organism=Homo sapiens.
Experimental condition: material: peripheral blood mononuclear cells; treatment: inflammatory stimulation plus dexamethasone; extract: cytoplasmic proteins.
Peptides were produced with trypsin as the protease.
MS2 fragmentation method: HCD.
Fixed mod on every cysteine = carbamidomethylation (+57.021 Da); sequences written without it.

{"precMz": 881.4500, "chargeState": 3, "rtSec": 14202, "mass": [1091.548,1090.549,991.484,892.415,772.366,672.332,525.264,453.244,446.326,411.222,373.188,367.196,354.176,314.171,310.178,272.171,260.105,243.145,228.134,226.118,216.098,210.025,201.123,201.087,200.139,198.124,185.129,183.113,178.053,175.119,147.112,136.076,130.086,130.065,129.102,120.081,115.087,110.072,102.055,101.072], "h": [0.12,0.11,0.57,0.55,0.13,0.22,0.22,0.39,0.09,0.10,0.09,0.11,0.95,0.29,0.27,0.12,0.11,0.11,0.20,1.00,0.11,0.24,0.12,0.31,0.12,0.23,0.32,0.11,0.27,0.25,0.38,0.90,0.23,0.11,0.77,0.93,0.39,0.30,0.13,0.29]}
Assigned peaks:
| m/z | ion |
|---|---|
| 101.072 | imm. Q |
| 102.055 | a1 |
| 120.081 | imm. F |
| 129.102 | y1-H2O |
| 130.086 | y1-NH3 |
| 136.076 | imm. Y |
| 147.112 | y1 |
| 185.129 | AL internal |
| 198.124 | PQ-CO internal |
| 200.139 | QV-CO internal |
| 201.087 | b2 |
| 216.098 | NT internal |
| 226.118 | PQ internal |
| 228.134 | QV internal |
| 260.105 | CV internal |
| 310.178 | y2 |
| 314.171 | b3 |
| 354.176 | PQQ internal |
| 367.196 | b4-H2O |
| 373.188 | CVL internal |
| 411.222 | y3 |
| 453.244 | PQQV internal |
| 525.264 | y4 |
| 672.332 | y5 |
| 772.366 | b7 |
| 892.415 | y7 |
| 991.484 | y8 |
| 1090.549 | y9 |
| 1091.548 | y9 iso1 |
Suggested sequence: EALAQCVLAEIPQQVVGYFNTYK as its M+1 isotope
Assignment confidence: very likely, 90%
Modifications: only the fixed ones; Elemental formula: C120H185N29O36S; Calculated mass: 2640.3258 Da; Intensity explained: 83%; Backbone bonds with an ion: 11 of 22; Protein: Copine-3 (CPNE3, O75131); Stretches of unproven order: E1-A2, A4-V7, L8-Q14, G17-Y18